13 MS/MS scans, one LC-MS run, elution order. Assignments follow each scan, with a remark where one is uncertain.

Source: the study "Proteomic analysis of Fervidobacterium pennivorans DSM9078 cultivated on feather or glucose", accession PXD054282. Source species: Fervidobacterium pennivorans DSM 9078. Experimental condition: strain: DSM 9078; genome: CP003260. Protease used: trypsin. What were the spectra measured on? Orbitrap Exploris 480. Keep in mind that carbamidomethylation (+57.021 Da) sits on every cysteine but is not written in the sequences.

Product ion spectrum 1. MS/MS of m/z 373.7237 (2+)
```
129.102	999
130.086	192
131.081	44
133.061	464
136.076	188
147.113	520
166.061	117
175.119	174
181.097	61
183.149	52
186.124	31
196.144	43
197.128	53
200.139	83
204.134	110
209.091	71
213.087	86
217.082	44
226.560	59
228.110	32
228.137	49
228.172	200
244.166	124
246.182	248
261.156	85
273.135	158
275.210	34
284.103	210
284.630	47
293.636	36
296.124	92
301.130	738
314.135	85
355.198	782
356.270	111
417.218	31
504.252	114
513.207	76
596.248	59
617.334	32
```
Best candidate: no confident match

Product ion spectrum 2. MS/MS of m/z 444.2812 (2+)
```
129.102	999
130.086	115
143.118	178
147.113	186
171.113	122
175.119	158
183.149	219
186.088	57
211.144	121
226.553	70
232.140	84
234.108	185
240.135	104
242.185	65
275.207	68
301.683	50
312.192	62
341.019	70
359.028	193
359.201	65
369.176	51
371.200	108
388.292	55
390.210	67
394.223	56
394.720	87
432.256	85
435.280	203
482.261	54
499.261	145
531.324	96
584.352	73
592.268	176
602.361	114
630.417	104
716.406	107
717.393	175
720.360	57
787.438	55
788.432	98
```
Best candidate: EKEILKK [fairly high]
Ion assignments: y1 +K at 147.113 | y2 +K at 275.207 | y3 +L at 388.292 | y5 +EI at 630.417 | y1-H2O at 129.102 | y1-NH3 at 130.086 | b2-H2O at 240.135 | b3-H2O at 369.176 | b4-H2O at 482.261 | p-H2O^2+ at 435.280
Likely also present: VANAVKER/2 at m/z 443.76, with b2 at 171.113 | y1 at 175.119 | y3 at 432.256 | y4 at 531.324 | y5 at 602.361 | y6 at 716.406 | y7 at 787.438

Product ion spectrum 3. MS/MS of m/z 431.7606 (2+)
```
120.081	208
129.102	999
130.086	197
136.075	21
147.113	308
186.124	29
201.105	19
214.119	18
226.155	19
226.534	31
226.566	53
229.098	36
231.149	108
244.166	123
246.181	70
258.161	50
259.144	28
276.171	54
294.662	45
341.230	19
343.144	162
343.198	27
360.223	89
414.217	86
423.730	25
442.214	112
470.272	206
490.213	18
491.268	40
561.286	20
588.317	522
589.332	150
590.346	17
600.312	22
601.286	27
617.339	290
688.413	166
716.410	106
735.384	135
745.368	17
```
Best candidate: RAIEFVK [low]
Ion assignments: y1 +K at 147.113 | y2 +V at 246.181 | b3 +RAI at 341.230 | b4 +E at 470.272 | b5 +F at 617.339 | b6 +V at 716.410 | y1-H2O at 129.102 | y1-NH3 at 130.086 | b5-NH3 at 600.312 | a6 at 688.413 | F immonium at 120.081

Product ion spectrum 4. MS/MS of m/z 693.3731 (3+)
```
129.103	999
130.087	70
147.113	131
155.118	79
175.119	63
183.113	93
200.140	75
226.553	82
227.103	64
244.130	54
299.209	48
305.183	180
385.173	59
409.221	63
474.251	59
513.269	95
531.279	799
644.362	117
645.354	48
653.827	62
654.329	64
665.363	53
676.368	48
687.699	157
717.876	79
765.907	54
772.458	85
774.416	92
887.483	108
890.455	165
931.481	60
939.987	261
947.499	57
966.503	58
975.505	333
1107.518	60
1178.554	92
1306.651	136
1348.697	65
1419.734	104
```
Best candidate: none found

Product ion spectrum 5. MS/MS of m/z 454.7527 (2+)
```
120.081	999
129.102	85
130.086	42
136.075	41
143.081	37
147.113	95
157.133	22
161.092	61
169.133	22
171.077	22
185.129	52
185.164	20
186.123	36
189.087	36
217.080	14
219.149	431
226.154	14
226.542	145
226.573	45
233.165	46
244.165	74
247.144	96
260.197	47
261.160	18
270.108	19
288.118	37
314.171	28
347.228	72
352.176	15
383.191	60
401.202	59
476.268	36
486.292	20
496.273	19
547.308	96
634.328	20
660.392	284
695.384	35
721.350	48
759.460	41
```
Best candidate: unassigned
A peptide near this m/z would explain some peaks: FVLAESIK/2 at m/z 453.77, with y1 at 147.113 | b2 at 247.144 | y2 at 260.197 | y3 at 347.228 | y4 at 476.268 | y5 at 547.308 | y6 at 660.392 | y7 at 759.460

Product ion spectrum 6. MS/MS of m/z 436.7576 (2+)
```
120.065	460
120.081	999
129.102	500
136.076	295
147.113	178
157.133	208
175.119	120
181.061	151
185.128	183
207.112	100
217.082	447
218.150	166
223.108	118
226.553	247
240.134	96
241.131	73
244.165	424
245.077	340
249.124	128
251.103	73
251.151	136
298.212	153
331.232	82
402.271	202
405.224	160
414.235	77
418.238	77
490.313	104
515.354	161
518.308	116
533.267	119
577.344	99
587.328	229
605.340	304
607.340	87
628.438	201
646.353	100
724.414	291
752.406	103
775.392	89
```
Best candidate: none found

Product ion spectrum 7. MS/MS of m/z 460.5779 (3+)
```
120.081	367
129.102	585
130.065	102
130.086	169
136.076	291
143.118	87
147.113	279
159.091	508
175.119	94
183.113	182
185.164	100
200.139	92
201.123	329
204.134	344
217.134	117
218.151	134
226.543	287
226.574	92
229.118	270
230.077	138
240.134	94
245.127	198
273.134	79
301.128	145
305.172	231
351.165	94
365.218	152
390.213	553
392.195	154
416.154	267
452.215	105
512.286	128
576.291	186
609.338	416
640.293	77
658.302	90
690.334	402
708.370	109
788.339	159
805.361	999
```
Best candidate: no peptide assigned

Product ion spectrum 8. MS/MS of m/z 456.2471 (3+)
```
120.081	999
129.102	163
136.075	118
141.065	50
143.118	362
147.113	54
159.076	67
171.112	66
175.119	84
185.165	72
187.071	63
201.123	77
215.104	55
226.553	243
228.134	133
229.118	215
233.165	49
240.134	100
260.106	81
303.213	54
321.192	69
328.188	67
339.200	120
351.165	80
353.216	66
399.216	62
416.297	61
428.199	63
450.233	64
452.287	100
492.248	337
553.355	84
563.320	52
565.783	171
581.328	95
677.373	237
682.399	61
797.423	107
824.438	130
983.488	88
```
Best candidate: GLGAMLFPYNKR [medium]
Ion assignments: y1 +R at 175.119 | y2 +K at 303.213 | y5 +PYN at 677.373 | y6 +F at 824.438 | b2 +GL at 171.112 | b3 +G at 228.134 | a2 at 143.118 | internal GAM at 260.106 | F immonium at 120.081 | Y immonium at 136.075

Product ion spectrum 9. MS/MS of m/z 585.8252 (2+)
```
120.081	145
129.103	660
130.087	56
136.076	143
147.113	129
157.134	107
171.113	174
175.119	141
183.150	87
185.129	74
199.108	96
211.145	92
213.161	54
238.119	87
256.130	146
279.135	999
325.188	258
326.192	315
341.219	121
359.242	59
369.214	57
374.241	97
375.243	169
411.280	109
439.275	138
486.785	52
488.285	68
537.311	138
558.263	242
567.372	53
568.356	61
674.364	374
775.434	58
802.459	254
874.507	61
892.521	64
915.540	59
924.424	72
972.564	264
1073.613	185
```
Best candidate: no reliable match

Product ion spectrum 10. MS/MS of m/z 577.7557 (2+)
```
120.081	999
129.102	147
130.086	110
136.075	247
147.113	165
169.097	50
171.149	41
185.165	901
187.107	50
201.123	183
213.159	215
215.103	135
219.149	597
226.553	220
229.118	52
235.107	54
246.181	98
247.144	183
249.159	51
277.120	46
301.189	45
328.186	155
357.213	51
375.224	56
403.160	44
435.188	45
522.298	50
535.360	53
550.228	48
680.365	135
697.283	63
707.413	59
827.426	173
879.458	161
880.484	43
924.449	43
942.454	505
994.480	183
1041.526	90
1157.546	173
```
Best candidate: not identified

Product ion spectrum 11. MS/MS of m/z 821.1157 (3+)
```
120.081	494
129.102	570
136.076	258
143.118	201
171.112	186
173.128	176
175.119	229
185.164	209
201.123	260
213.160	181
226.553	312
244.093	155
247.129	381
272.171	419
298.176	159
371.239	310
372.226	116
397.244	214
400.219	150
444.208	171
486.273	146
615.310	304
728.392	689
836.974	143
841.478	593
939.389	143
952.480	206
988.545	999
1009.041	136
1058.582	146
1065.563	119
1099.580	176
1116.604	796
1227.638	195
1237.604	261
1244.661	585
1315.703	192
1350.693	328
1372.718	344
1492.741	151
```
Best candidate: not identified

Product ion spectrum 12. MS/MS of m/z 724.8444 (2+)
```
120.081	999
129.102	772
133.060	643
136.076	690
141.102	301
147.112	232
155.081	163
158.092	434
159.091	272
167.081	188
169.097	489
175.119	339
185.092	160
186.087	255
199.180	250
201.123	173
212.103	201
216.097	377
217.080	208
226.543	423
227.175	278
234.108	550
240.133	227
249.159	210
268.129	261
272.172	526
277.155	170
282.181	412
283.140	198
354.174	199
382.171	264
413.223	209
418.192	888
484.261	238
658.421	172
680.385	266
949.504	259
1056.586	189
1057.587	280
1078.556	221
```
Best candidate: no confident match

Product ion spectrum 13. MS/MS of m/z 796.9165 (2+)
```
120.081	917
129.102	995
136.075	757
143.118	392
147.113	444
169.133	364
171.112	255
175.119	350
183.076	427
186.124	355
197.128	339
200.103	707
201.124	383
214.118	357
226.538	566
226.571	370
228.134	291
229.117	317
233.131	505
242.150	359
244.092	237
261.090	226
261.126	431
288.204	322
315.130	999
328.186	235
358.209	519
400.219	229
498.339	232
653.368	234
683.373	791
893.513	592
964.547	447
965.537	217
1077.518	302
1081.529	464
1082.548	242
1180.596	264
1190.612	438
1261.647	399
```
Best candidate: M(ox)IGYLAQFPYVFK [very low] / NLEANYLERVSGAR as its M+1 isotope [very low]
More than one sequence is compatible with the scan.
Ion assignments, taking the likeliest candidate: y1 +K at 147.113 | y5 at 653.368 | b2 +M(ox)I at 261.126 | y1-H2O at 129.102 | b2-CH4SO at 197.128 | a2 at 233.131 | F immonium at 120.081 | Y immonium at 136.075